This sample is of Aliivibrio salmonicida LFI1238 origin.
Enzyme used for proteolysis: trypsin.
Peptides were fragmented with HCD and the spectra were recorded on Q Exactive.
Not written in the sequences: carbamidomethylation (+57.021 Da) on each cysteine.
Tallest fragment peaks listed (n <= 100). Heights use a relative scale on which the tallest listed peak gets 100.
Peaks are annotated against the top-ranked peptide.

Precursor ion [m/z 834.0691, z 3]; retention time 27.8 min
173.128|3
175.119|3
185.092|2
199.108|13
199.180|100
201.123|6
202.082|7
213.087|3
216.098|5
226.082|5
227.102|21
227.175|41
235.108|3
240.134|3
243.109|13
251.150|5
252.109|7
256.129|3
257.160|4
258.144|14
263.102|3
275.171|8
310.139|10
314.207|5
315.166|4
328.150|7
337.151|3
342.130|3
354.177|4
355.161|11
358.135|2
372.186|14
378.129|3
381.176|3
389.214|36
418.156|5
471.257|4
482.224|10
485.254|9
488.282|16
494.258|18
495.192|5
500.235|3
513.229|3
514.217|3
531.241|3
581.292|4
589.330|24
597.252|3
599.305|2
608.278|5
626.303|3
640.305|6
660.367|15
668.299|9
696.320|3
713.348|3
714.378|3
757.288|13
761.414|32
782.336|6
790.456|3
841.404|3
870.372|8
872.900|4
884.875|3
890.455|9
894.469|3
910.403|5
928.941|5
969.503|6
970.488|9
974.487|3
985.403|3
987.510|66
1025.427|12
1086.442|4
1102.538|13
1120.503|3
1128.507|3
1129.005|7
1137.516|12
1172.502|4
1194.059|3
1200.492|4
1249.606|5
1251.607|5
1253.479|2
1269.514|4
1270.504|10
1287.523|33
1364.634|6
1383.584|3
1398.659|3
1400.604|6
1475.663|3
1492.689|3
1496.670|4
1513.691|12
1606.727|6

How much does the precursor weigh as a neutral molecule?
Applying (m/z − 1.00728) × 3 yields 2499.185 Da.

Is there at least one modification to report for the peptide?
Negative.

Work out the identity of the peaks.
m/z 275.171: y2 +QK
m/z 389.214: y3 +N
m/z 488.282: y4 +V
m/z 589.330: y5 +T
m/z 660.367: y6 +A
m/z 761.414: y7 +T
m/z 890.455: y8 +E
m/z 987.510: y9 +P
m/z 494.258: y9^2+
m/z 1102.538: y10 +D
m/z 1249.606: y11 +F
m/z 1364.634: y12 +D
m/z 1492.689: y13 +Q
m/z 1606.727: y14 +N
m/z 928.941: y16^2+ +LH
m/z 1137.516: y20^2+
m/z 1194.059: y21^2+ +L
m/z 227.175: b2 +IL
m/z 314.207: b3 +S
m/z 894.469: b8
m/z 626.303: b11^2+ +NQD
m/z 1398.659: b12 +F
m/z 1513.691: b13 +D
m/z 257.160: y2-H2O
m/z 258.144: y2-NH3
m/z 372.186: y3-NH3
m/z 471.257: y4-NH3
m/z 969.503: y9-H2O
m/z 970.488: y9-NH3
m/z 485.254: y9-H2O^2+
m/z 1475.663: y13-NH3
m/z 1128.507: y20-H2O^2+
m/z 1129.005: y20-NH3^2+
m/z 1496.670: b13-NH3
m/z 199.180: a2
m/z 173.128: internal LS-CO
m/z 185.092: internal DP-CO
m/z 199.108: internal PE-CO
m/z 201.123: internal LS
m/z 202.082: internal SN
m/z 213.087: internal DP
m/z 216.098: internal NT
m/z 227.102: internal PE
m/z 235.108: internal DF-CO
m/z 243.109: internal NQ
m/z 251.150: internal LH
m/z 252.109: internal HN
m/z 263.102: internal DF
m/z 310.139: internal PET-H2O
m/z 315.166: internal LSN
m/z 328.150: internal PET
m/z 342.130: internal DPE
m/z 358.135: internal NQD
m/z 378.129: internal DFD
m/z 418.156: internal SNTD
m/z 495.192: internal HNQD
m/z 500.235: internal PETAT
m/z 599.305: internal PETATV

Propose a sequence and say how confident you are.
ILSNTDLHNQDFDPETATVNQK
How sure: 99%

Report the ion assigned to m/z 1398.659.
The peak at m/z 1398.659 is b12: the first 12 residues (ILSNTDLHNQDF), charge 1+.

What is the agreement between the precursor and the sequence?
Calc. m/z 834.0699, error -0.9 ppm.

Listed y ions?
y2, y3, y4, y5, y6, y7, y8, y9, y10, y11, y12, y13, y14, y16, y20 and y21.